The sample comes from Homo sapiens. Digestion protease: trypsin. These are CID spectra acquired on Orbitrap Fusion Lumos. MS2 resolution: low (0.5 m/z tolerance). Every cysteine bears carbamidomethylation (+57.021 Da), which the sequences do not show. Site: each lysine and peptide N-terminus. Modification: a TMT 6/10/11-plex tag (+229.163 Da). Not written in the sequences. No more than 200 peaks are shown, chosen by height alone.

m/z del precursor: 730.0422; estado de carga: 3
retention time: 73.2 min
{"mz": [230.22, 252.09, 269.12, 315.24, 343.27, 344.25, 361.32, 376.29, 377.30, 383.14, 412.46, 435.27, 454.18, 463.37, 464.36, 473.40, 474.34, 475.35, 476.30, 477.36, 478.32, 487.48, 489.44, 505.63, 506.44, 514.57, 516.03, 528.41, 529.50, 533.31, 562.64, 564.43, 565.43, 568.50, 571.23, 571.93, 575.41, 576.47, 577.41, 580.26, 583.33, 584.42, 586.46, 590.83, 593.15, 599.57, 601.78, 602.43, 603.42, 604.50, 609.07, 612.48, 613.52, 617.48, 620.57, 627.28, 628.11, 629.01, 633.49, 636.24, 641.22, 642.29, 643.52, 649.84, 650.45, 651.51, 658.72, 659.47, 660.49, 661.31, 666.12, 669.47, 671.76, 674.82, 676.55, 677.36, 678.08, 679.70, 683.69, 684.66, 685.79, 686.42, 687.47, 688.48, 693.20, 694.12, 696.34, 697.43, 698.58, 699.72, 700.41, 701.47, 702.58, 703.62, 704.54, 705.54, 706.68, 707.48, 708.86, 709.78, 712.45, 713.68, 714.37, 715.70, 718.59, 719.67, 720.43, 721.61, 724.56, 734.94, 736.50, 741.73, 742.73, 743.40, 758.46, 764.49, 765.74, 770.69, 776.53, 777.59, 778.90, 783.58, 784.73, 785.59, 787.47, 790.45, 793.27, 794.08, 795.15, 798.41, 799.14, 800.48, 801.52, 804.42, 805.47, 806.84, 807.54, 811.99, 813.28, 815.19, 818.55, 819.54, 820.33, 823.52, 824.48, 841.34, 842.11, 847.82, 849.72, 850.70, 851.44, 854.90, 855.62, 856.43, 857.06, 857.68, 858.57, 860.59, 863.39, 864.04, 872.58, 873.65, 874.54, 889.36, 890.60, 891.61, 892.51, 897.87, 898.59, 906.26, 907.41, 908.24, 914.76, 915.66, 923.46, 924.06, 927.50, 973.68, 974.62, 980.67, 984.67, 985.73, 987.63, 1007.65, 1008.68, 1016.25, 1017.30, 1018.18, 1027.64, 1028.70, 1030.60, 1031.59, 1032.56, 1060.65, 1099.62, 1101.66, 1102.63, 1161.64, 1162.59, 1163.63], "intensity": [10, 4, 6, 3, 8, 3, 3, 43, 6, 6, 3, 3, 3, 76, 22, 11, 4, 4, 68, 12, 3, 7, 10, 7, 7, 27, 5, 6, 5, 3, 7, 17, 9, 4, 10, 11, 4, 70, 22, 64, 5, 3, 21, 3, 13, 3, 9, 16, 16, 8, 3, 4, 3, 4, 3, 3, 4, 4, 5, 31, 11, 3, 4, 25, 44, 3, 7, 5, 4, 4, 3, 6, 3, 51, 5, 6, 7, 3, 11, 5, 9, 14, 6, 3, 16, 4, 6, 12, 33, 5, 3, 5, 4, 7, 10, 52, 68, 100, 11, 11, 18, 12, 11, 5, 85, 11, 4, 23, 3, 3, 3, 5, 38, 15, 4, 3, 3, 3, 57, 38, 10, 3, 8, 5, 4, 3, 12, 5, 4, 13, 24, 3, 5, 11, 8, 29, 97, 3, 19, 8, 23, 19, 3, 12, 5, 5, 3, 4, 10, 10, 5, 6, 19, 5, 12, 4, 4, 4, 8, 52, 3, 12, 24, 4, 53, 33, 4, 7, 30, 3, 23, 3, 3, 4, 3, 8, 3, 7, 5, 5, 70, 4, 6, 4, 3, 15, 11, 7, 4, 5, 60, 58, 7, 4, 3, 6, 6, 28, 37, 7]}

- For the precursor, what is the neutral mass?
  Evaluating 3 × (m/z − 1.00728) gives 2187.105 Da.

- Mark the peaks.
  376.29 -> y1+ +K, 463.37 -> y2+ +S, 576.47 -> y3+ +I, 705.54 -> y4+ +E, 776.53 -> y5+ +A, 890.60 -> y6+ +N, 1027.64 -> y7+ +H, 514.57 -> y7++, 580.26 -> y8++ +M, 603.42 -> b3+ +IME, 818.55 -> b5+ +QS, 1030.60 -> b7+ +PD, 1161.64 -> b8+ +M, 649.84 -> b9++ +H, 742.73 -> b11++ +NA, 806.84 -> b12++ +E, 575.41 -> a3+, 377.30 -> y1+ M+1, 464.36 -> y2+ M+1, 577.41 -> y3+ M+1, 604.50 -> b3+ M+1, 891.61 -> y6+ M+1

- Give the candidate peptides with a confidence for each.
  IMEQSPDMHNAEISK, firm

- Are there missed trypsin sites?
  Count: 0.

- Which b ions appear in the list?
  b3, b5, b7, b8, b9, b11 and b12.

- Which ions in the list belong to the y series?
  y1, y2, y3, y4, y5, y6, y7 and y8.